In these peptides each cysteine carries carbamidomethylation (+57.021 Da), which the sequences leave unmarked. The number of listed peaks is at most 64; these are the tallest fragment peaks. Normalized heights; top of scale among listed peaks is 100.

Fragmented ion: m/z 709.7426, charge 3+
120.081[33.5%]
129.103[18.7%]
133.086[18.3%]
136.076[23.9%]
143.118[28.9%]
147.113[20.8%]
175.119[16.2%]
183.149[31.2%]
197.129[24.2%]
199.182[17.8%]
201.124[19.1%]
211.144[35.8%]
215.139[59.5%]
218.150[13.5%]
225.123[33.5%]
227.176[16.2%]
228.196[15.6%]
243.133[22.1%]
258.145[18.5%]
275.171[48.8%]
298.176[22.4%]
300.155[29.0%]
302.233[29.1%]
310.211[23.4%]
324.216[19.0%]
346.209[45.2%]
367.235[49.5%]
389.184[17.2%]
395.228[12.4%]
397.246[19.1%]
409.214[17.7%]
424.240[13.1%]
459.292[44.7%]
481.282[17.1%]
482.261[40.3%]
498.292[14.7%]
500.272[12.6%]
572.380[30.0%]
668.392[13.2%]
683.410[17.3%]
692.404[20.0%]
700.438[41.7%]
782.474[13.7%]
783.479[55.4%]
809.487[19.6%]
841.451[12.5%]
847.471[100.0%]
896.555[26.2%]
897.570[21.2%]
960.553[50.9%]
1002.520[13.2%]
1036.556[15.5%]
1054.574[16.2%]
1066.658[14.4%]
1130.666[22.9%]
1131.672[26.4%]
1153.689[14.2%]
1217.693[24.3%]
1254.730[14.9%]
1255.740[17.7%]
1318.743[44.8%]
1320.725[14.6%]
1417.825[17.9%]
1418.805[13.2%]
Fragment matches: 147.113 [y1], 218.150 [y2], 275.171 [y3], 346.209 [y4], 459.292 [y5], 572.380 [y6], 700.438 [y7], 847.471 [y8], 424.240 [y8(2+)], 960.553 [y9], 1130.666 [y11], 1217.693 [y12], 1318.743 [y13], 1417.825 [y14], 243.133 [b2], 300.155 [b3], 500.272 [b5], 809.487 [b8], 1054.574 [b11], 129.103 [y1-H2O], 201.124 [y2-NH3], 258.145 [y3-NH3], 683.410 [y7-NH3], 896.555 [y9-CH4SO], 1066.658 [y11-CH4SO], 1153.689 [y12-CH4SO], 225.123 [b2-H2O], 395.228 [b4-H2O], 482.261 [b5-H2O], 692.404 [b7-H2O], 1036.556 [b11-H2O], 215.139 [a2], 183.149 [internal-PI-CO], 199.182 [internal-LI-CO], 211.144 [internal-PI], 227.176 [internal-LI], 298.176 [internal-ISP], 310.211 [internal-PIV], 389.184 [internal-IM[+15.9949]Q], 397.246 [internal-SPIV], 498.292 [internal-PIVTS], 1131.672 [y11+i]
Possible sequences: {"ELGISPIVTSGLIM[+15.9949]QLLAGAK": 0.99}
Molecular formula: C95H167N23O29S
Error: +1.8 ppm
Stretches of unproven order: E1-L2, I4-S5, P6-I7

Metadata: Sample from Homo sapiens. Recorded for this sample: run type: fraction series; strain: HEK293; material: cells; dose: 250 µg peptide; fraction: 03. Precursor fragmentation: HCD.